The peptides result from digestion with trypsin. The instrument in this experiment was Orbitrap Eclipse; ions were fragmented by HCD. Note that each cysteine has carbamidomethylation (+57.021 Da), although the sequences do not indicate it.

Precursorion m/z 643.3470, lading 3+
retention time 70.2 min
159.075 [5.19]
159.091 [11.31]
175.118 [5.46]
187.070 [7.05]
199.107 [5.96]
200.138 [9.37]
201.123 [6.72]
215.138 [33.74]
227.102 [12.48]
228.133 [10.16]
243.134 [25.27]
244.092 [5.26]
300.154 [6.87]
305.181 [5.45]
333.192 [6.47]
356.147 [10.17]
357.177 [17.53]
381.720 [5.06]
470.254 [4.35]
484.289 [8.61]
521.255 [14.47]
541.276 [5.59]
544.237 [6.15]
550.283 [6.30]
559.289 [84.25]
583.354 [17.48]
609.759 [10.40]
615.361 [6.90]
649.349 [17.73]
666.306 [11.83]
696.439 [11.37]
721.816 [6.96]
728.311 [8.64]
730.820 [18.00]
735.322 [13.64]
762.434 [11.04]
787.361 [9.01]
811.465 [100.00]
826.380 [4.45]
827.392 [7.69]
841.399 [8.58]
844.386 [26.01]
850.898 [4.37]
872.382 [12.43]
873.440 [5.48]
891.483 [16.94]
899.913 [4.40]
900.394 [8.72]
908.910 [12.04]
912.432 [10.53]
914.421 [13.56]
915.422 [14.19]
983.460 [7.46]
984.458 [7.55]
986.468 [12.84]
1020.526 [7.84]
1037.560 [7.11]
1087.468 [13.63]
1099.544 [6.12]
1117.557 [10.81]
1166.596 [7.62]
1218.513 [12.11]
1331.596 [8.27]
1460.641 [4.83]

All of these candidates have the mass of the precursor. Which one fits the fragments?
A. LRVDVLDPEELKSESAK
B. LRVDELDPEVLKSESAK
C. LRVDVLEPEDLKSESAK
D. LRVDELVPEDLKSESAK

Option A.

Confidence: almost certain, 99%
Explained peaks: 305.18 (y3 +SAK); 521.26 (y5 +SE); 649.35 (y6 +K); 762.43 (y7 +L); 381.72 (y7 2+); 891.48 (y8 +E); 1020.53 (y9 +E); 559.29 (y10 2+ +P); 484.29 (b4); 583.35 (b5 +V); 696.44 (b6 +L); 811.47 (b7 +D); 1037.56 (b9 +PE); 1166.60 (b10 +E); 200.14 (y2-H2O); 201.12 (y2-NH3); 550.28 (y10-H2O 2+); 159.08 (internal SA); 199.11 (internal PE-CO); 227.10 (internal PE); 356.15 (internal PEE)
Likely co-fragmented peptide: IENLELMSQHGCNAWK (3+), giving 243.13 (b2); 333.19 (y2); 357.18 (b3); 735.32 (y6); 872.38 (y7); 1087.47 (y9); 1218.51 (y10); 1331.60 (y11); 1460.64 (y12)